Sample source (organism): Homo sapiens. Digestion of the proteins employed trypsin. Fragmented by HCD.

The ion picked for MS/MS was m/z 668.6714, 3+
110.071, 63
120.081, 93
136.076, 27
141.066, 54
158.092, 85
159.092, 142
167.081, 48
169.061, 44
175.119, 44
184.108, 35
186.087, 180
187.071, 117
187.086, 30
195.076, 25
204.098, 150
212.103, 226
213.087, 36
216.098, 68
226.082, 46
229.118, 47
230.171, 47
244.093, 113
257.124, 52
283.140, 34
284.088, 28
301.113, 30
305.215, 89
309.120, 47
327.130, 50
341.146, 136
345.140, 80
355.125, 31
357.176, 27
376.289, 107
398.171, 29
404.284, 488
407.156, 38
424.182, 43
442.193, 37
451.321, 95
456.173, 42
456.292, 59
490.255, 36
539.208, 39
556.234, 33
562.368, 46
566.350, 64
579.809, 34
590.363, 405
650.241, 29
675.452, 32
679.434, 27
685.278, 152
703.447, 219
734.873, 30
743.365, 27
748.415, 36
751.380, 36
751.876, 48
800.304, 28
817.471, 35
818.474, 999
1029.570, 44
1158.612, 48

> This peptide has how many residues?
A total of 15 residues.

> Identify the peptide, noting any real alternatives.
[TMTpro]-VWLDPNETNEIANAN - 99%

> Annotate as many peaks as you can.
159.092	Imm-W
184.108	internal PN-CO
186.087	y2-H2O
187.071	y2-NH3
204.098	y2
212.103	internal PN
213.087	internal DP
216.098	internal TN
226.082	internal NE-H2O
229.118	internal LD
244.093	internal NE
257.124	internal ANA
301.113	y3-NH3
305.215	whole tag
327.130	internal DPN
341.146	internal PNE
345.140	internal NET
357.176	internal NEI
376.289	a1
404.284	b1
442.193	internal PNET
456.173	internal DPNE
556.234	internal PNETN
562.368	a2
590.363	b2
675.452	a3
685.278	internal PNETNE
703.447	b3
818.474	b4
1029.570	b6
1158.612	b7

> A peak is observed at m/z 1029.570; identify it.
m/z: 1029.570 | Ion: b6 | Description: the first 6 residues (VWLDPN), charge 1+

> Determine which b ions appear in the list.
b1, b2, b3, b4, b6 and b7.

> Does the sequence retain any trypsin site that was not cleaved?
Missed sites: 0.